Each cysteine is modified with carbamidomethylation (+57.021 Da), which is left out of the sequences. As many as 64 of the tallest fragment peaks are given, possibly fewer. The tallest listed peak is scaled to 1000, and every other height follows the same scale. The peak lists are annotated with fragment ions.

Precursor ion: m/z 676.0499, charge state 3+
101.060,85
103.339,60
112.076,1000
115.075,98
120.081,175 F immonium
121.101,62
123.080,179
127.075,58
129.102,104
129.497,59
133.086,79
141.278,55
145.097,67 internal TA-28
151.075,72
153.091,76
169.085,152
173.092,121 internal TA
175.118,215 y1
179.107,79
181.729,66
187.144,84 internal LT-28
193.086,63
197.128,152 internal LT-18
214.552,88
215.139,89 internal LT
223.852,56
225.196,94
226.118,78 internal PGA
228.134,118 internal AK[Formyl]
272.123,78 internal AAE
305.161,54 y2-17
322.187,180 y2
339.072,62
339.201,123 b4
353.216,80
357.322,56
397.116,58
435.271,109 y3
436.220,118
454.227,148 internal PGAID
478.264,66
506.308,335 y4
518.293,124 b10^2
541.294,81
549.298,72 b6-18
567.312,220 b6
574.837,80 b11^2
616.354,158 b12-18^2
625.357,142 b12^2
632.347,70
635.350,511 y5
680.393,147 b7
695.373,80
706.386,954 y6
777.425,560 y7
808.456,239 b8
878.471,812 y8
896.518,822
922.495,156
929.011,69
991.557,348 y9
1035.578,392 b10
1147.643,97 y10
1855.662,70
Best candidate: IPGAIDLQAK[Formyl]LTAAEALFR
How sure: fairly confident
Formula: C92H152N24O27 | Calculated monoisotopic mass: 2025.1259 Da | Mass error: +1.0 ppm | Backbone bonds with an ion: 14 of 18 | Protein's organism: Stylophora pistillata | Observed mass: 2025.128 Da | Residues whose order the peaks leave open: I1-A4, I5-D6

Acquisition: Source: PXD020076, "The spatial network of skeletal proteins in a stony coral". This sample is of Stylophora pistillata origin. Enzyme used for proteolysis: trypsin. Measurements were performed with Q Exactive HF as the instrument.